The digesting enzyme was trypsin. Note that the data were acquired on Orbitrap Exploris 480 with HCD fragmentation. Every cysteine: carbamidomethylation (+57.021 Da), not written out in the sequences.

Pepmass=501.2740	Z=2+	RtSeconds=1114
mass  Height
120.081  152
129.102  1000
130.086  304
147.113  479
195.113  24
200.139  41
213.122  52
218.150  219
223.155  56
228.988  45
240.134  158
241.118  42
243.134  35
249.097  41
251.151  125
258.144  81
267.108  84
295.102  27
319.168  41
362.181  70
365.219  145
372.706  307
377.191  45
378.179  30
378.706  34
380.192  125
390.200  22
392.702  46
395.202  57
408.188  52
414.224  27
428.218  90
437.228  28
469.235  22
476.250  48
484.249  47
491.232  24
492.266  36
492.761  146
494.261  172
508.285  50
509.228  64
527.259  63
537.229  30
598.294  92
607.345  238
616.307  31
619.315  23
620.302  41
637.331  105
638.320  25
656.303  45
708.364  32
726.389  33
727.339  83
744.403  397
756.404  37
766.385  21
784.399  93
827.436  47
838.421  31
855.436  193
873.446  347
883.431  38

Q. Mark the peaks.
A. 147.11 (y1 +K), 218.15 (y2 +A), 365.22 (y3 +F), 494.26 (y4 +E), 607.35 (y5 +L), 744.40 (y6 +H), 372.71 (y6²⁺), 873.45 (y7 +E), 437.23 (y7²⁺), 258.14 (b2 +KE), 395.20 (b3 +H), 508.29 (b4 +L), 637.33 (b5 +E), 319.17 (b5²⁺), 784.40 (b6 +F), 392.70 (b6²⁺), 855.44 (b7 +A), 428.22 (b7²⁺), 129.10 (y1-H2O), 130.09 (y1-NH3), 200.14 (y2-H2O), 476.25 (y4-H2O), 726.39 (y6-H2O), 240.13 (b2-H2O), 241.12 (b2-NH3), 377.19 (b3-H2O), 378.18 (b3-NH3), 619.32 (b5-H2O), 620.30 (b5-NH3), 766.39 (b6-H2O), 756.40 (a6), 827.44 (a7), 492.27 (p-H2O²⁺), 492.76 (p-NH3²⁺), 223.16 (int. HL-CO), 243.13 (int. LE), 249.10 (int. EH-H2O), 251.15 (int. HL), 267.11 (int. EH), 362.18 (int. EHL-H2O), 380.19 (int. EHL), 390.20 (int. LEF), 527.26 (int. HLEF), 120.08 (F immonium)

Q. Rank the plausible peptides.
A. KEHLEFAK (confidence 0.99)

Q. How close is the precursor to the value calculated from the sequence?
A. Calc. m/z 501.2744, error -0.7 ppm.